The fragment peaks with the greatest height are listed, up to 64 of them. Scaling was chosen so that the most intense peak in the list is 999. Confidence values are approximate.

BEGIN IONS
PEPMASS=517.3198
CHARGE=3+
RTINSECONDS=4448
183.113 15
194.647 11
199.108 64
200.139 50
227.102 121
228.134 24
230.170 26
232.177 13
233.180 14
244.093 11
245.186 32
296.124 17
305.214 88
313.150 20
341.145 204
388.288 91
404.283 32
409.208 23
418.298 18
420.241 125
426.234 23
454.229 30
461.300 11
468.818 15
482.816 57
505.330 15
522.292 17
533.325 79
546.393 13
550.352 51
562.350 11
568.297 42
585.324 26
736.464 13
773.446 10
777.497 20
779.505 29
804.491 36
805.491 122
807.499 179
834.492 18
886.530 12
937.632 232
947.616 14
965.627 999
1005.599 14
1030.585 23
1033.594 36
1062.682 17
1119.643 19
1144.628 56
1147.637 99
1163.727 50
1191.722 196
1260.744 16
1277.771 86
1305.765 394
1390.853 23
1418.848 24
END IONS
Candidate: [TMTpro]-DLK[TMTpro]PENLL - 70%; or [TMTpro]-DIK[TMTpro]PENLL - 15%; or [TMTpro]-DIK[TMTpro]PENIL - 5%; or [TMTpro]-DLK[TMTpro]PENIL - 5%
Peak annotations under the best match: 245.186 (y2) | 585.324 (y5) | 420.241 (b1) | 533.325 (b2) | 965.627 (b3) | 1062.682 (b4) | 1191.722 (b5) | 1305.765 (b6) | 1418.848 (b7) | 568.297 (y5-NH3) | 947.616 (b3-H2O) | 505.330 (a2) | 937.632 (a3) | 1163.727 (a5) | 1277.771 (a6) | 1390.853 (a7) | 199.108 (int(PE-CO)) | 200.139 (int(NL-CO)) | 227.102 (int(PE)) | 228.134 (int(NL)) | 244.093 (int(EN)) | 341.145 (int(PEN)) | 454.229 (int(PENL)) | 546.393 (int(LK[TMTpro])) | 773.446 (int(K[TMTpro]PEN)) | 305.214 (cleaved tag)

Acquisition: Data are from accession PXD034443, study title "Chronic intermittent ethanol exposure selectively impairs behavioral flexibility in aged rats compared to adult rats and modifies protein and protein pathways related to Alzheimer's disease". Species sampled: Rattus norvegicus. Proteins were cut into peptides with trypsin. The data come from Q Exactive HF.